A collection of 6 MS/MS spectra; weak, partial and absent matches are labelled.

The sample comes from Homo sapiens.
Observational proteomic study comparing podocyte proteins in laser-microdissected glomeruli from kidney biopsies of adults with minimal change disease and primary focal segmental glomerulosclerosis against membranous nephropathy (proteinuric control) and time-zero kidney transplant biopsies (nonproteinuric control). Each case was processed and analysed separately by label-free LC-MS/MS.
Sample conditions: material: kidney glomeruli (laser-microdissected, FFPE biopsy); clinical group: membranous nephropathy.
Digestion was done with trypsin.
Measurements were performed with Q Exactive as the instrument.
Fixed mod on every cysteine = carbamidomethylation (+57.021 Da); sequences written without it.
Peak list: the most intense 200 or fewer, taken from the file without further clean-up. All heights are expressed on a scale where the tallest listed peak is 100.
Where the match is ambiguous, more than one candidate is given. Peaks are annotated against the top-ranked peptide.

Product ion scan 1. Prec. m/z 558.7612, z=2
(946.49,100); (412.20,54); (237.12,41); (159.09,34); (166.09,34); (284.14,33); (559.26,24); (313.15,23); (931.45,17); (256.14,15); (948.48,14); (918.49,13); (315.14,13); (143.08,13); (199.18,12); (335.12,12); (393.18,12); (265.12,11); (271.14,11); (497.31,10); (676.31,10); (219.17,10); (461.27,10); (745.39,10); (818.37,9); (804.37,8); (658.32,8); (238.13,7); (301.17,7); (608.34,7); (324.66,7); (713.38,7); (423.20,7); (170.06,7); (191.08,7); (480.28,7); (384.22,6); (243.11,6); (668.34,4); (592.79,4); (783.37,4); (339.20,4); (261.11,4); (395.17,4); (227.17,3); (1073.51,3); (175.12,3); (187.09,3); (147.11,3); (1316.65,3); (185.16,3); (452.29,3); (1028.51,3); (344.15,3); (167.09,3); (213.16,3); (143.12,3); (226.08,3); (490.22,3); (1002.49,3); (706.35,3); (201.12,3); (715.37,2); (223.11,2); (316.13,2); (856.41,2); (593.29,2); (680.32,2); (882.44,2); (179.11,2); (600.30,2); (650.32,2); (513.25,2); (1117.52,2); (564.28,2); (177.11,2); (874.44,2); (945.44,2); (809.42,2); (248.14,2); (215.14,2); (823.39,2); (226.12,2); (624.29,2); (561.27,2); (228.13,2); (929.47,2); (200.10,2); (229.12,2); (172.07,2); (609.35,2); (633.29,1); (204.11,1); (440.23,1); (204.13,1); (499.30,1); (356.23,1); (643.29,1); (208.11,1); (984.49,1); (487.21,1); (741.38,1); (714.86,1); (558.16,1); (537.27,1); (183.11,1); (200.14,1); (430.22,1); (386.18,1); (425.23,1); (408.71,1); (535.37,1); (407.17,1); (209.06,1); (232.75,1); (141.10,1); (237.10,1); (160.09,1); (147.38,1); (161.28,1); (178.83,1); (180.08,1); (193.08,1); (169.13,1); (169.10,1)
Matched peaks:
  159.09 immonium W
  160.09 immonium W 13C
  166.09 y1
  167.09 y1 13C
  237.12 a2
  238.13 a2 13C
  265.12 b2
  313.15 y2
  393.18 b3
  412.20 int. QPW
  423.20 y3-H2O
  490.22 b4
  559.26 int. PWQF
  676.31 b5
  804.37 b6
Suggested sequence: TYQPWQFF
Confidence: 0.98
Precursor error: +0.2 ppm
Cleavage: one end was not made by the enzyme

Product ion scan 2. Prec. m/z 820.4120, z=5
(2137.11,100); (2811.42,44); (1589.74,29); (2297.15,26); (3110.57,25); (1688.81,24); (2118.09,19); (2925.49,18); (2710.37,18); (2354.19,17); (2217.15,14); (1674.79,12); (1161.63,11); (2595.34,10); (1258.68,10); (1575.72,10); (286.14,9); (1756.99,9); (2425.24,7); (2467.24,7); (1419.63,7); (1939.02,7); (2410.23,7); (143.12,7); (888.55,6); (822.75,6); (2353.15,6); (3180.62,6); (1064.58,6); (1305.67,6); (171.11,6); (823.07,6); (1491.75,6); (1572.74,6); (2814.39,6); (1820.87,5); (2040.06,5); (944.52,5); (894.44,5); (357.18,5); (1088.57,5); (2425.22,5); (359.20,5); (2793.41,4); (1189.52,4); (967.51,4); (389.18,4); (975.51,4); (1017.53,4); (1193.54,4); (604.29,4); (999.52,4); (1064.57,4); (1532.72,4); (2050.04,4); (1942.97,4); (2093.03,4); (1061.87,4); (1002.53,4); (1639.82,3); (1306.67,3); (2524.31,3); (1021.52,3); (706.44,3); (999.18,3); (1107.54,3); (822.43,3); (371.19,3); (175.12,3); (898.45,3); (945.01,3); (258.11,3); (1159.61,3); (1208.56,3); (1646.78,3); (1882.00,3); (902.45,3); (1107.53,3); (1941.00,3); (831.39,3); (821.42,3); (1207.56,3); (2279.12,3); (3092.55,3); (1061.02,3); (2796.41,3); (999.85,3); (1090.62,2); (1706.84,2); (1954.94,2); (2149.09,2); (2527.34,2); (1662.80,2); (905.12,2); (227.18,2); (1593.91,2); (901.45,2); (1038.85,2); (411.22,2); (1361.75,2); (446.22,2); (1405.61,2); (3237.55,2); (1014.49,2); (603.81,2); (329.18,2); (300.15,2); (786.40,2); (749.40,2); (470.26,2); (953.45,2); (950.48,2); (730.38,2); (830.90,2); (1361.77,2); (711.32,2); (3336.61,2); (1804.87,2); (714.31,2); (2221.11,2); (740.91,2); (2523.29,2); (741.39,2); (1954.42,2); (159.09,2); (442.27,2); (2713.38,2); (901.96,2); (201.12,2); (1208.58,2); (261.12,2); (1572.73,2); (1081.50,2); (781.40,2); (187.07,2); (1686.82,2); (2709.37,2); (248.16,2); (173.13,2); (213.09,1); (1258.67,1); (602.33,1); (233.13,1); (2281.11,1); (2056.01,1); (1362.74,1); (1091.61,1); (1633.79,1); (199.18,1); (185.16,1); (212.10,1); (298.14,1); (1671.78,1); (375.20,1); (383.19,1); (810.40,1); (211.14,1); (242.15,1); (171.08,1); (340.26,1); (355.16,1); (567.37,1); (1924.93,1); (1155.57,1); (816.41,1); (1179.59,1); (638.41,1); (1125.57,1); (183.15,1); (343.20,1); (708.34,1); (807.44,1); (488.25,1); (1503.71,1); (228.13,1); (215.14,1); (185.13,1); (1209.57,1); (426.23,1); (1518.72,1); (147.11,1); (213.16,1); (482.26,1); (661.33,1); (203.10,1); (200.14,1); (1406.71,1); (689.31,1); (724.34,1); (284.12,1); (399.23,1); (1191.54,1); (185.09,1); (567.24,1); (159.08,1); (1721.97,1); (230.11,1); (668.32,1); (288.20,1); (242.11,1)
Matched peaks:
  175.12 y1
  284.12 int. APD
  286.14 int. DLG
  288.20 y2
  355.16 int. APDA
  371.19 int. LQE
  383.19 int. PDLG
  426.23 b4
  482.26 int. PDLGV
  740.91 y12++
  901.45 b18++
  1419.63 b14
  1532.72 b15
  1589.74 b16
  1593.91 y13
  1671.78 b17-NH3
  1688.81 b17
  1721.97 y14
  1882.00 y15
  1939.02 y16
  2040.06 y17
  2137.11 y18
  2279.12 y19-H2O
  2297.15 y19
  2410.23 y20
Suggested sequence: K[Methyl]APDAGGCLHADPDLGVLCPTGCQLQEALLQQERPIR
Confidence: 0.40

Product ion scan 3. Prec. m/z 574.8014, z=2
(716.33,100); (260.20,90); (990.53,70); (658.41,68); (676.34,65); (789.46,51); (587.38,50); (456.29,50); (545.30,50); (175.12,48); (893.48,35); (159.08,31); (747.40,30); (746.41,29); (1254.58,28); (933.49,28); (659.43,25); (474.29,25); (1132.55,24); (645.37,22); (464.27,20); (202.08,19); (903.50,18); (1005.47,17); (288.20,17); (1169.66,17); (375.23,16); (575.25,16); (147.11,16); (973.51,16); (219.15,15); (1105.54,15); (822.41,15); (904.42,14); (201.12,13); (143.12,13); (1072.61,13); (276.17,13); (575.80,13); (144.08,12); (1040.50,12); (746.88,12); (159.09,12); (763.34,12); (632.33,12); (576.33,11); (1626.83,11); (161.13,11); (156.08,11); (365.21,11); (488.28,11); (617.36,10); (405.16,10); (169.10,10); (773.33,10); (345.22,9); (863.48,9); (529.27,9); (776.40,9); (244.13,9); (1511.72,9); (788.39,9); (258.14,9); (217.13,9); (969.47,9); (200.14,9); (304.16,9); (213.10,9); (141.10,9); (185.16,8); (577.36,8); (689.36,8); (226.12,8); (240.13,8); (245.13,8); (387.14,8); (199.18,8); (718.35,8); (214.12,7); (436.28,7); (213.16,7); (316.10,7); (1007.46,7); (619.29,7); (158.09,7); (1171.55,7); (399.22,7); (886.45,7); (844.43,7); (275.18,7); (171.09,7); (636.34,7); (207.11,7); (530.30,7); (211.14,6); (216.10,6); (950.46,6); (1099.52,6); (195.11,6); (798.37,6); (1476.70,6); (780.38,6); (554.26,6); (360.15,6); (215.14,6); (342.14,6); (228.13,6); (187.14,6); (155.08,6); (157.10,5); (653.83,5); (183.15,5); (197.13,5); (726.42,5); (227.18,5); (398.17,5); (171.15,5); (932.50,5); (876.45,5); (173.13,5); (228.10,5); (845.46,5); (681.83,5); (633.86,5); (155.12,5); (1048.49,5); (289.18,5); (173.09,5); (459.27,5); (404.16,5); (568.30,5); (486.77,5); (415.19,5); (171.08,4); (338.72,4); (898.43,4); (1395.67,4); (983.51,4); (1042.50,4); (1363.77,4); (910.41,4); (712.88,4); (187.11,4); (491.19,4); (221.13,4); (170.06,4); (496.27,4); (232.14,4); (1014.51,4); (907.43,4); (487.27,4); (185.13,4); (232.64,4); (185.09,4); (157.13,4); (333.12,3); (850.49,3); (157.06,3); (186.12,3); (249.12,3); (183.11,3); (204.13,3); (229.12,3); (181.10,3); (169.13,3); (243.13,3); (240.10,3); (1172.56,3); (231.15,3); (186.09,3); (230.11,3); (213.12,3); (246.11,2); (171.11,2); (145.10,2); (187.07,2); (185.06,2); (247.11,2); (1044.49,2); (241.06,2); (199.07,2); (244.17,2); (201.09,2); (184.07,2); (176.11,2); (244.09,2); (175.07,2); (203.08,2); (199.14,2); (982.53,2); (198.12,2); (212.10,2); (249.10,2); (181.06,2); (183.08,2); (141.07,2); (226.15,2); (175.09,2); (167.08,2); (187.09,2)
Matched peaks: -
Suggested sequence: no peptide assigned

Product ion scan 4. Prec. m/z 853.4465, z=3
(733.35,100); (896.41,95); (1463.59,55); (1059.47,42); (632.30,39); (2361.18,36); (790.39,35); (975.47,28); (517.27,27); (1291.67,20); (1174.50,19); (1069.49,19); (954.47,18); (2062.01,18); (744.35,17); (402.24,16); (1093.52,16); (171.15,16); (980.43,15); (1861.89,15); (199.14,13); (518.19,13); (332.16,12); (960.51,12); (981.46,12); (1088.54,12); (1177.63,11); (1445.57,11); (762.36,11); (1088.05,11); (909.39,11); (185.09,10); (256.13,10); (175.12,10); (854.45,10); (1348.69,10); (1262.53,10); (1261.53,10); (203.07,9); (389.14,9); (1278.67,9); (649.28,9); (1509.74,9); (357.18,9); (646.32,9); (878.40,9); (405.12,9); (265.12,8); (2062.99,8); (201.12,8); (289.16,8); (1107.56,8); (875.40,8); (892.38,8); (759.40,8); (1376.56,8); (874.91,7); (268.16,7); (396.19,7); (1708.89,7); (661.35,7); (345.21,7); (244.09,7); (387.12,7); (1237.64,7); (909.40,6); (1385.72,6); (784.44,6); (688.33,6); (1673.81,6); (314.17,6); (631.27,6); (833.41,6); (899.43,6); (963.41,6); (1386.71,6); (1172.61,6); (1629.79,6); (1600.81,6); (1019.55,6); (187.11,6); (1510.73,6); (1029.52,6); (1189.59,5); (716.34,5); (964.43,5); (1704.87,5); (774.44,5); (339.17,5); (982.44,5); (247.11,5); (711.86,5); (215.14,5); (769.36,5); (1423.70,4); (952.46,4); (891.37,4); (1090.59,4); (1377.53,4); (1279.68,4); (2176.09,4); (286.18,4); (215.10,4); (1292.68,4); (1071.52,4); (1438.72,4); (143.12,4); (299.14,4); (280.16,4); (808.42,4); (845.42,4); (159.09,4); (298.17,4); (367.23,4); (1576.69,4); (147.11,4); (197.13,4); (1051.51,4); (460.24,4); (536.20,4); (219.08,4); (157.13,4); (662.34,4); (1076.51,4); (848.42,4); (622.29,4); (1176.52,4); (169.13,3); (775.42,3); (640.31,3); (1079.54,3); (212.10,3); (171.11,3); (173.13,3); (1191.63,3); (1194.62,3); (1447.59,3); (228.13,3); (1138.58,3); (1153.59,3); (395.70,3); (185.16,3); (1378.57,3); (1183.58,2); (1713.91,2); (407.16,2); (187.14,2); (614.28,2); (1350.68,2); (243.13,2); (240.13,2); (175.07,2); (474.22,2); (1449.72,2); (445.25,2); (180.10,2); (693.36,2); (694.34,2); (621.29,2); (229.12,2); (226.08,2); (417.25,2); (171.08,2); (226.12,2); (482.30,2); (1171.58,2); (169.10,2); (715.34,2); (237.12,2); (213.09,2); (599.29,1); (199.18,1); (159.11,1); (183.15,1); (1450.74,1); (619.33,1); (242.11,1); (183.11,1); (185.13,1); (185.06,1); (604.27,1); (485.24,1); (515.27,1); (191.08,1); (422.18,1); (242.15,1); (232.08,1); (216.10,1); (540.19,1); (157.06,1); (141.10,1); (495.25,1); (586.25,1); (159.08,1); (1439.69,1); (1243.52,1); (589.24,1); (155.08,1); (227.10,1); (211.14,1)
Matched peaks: -
Suggested sequence: not identified

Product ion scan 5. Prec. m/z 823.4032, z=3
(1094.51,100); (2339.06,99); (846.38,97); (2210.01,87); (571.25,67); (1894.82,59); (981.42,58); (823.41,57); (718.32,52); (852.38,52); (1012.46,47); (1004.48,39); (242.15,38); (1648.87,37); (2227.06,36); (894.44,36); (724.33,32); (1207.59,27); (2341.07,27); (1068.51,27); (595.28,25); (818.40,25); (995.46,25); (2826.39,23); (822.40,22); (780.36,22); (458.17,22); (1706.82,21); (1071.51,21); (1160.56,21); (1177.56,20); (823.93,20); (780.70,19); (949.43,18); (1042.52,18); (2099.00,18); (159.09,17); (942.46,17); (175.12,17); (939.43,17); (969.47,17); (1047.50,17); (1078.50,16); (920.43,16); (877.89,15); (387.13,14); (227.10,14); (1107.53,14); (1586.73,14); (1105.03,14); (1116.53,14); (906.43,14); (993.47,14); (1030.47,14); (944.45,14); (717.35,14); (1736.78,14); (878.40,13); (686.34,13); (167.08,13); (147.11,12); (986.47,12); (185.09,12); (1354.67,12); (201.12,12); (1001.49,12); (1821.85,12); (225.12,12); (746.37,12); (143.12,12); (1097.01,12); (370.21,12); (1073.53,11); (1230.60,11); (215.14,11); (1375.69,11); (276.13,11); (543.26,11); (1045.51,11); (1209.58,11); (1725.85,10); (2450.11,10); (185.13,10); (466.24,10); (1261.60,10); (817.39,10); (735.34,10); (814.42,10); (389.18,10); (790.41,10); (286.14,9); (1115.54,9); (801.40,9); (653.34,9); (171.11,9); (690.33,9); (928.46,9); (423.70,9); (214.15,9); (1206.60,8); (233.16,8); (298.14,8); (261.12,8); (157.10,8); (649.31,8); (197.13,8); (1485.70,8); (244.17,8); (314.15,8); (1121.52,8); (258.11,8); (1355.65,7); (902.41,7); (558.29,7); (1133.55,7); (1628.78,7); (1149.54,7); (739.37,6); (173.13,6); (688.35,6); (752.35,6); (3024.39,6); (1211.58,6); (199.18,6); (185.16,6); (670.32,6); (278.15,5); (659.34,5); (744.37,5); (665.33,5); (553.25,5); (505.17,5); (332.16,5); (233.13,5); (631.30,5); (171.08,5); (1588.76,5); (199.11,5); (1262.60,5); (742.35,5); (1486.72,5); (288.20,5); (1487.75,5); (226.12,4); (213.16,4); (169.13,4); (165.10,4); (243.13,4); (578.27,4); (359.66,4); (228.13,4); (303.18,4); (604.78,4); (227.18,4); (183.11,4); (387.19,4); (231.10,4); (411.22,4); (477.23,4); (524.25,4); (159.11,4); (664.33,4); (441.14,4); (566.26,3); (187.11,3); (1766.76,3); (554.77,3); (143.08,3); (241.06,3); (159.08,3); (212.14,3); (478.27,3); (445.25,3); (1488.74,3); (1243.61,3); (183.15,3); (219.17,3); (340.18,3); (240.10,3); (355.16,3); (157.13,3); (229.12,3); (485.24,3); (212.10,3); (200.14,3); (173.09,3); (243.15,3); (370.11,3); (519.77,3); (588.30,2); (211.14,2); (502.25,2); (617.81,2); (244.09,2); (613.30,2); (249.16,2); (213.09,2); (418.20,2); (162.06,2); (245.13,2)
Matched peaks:
  175.12 y1
  214.15 a2
  225.12 b2-NH3
  242.15 b2
  243.15 b2 13C
  298.14 y4++
  303.18 y2
  370.21 b3
  466.24 y3
  595.28 y4
  631.30 b10++
  724.33 y5
  817.39 prec-H2O+++
  852.38 y6
  928.46 b15-H2O++
  981.42 y7
  993.47 y15++
  1094.51 y8
  1105.03 y17-H2O++
  1207.59 y9
  1243.61 b10-H2O
  1261.60 b10
  1262.60 b10 13C
  1354.67 y10
  1485.70 y11
  1487.75 b12
  1586.73 y12
  1821.85 y14-NH3
  2099.00 y16
  2210.01 y17-NH3
  2227.06 y17
Suggested sequence: LQQLFN[Deamidated]HTMFILEQEEYQR
Confidence: 0.90
Precursor error: +1.4 ppm

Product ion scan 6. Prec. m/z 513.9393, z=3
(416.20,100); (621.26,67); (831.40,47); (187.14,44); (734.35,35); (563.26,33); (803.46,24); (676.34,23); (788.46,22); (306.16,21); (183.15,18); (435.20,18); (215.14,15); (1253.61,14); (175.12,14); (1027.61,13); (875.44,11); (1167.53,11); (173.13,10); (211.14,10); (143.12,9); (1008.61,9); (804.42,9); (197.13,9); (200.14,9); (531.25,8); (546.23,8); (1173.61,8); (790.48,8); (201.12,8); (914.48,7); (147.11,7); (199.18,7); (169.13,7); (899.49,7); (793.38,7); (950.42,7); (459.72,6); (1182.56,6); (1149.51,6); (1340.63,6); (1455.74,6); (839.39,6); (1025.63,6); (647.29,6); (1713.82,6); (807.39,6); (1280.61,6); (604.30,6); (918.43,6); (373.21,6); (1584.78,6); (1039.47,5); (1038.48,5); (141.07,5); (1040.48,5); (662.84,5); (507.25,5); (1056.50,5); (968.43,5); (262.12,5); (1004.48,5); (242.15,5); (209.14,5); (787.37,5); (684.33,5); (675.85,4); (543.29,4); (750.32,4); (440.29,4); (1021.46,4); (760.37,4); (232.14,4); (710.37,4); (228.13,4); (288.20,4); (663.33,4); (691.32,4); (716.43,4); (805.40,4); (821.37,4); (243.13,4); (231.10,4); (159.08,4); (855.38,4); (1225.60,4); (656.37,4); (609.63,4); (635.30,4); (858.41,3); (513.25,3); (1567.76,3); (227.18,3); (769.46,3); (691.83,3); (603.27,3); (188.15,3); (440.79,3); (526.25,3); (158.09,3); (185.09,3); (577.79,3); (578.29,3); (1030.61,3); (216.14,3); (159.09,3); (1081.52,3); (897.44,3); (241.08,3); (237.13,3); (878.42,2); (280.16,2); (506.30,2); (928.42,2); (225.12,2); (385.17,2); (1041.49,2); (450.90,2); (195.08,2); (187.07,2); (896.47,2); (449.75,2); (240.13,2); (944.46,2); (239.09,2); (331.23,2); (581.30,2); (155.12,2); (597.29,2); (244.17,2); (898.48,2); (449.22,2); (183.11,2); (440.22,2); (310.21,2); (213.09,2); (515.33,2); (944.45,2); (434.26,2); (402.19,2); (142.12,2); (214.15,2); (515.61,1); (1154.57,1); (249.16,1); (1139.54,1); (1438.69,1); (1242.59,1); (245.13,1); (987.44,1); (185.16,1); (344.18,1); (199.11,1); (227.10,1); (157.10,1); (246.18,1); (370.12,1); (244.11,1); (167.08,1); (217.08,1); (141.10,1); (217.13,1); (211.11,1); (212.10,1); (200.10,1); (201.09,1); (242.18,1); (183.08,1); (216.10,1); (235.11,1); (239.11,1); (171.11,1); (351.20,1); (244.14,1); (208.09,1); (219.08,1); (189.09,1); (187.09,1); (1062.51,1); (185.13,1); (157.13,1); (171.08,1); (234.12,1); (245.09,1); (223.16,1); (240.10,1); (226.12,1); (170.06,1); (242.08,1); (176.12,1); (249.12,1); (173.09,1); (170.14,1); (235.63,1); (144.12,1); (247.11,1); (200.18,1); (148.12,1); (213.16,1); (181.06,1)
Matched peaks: -
Suggested sequence: unidentified